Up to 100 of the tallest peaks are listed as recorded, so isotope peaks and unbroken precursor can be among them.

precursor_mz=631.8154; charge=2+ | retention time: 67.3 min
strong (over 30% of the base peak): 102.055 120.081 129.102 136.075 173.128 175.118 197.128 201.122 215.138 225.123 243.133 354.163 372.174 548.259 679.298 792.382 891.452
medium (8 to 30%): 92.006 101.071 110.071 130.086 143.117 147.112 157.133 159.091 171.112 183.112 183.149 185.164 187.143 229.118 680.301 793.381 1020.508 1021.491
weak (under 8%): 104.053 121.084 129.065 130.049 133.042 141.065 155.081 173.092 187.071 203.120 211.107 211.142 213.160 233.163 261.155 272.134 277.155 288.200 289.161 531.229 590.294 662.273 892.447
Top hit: ELEVLMMQNR [confident, 99%]
Share of listed intensity explained: 59%; Backbone bonds with an ion: 7 of 9; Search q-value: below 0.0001; Protein match: Ribosomal protein L32 (PANT1444_LOCUS13770, A0A7S0EVQ0); Taxon: Phaeocystis antarctica
Fragment matches: 215.138 a2, 679.298 y5, 792.382 y6, 201.122 int EV-28, 102.055 a1, 243.133 b2, 891.452 y7, 354.163 b3-18, 225.123 b2-18, 372.174 b3, 548.259 y4, 175.118 y1, 229.118 int EV, 793.381 y6 iso1, 680.301 y5 iso1, 101.071 immonium Q, 185.164 int VL-28, 892.447 y7 iso1, 531.229 y4-17, 289.161 y2, 272.134 y2-17, 213.160 int VL, 104.053 immonium M, 662.273 y5-17, 211.107 int EV-18

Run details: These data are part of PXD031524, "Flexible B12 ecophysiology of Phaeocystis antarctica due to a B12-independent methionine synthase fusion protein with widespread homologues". The sample material stems from Phaeocystis antarctica. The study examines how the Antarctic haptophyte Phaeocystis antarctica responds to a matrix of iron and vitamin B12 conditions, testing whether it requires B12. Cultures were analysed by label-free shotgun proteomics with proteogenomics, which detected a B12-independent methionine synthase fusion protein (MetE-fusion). Enzyme used for proteolysis: trypsin. Instrument: Q Exactive.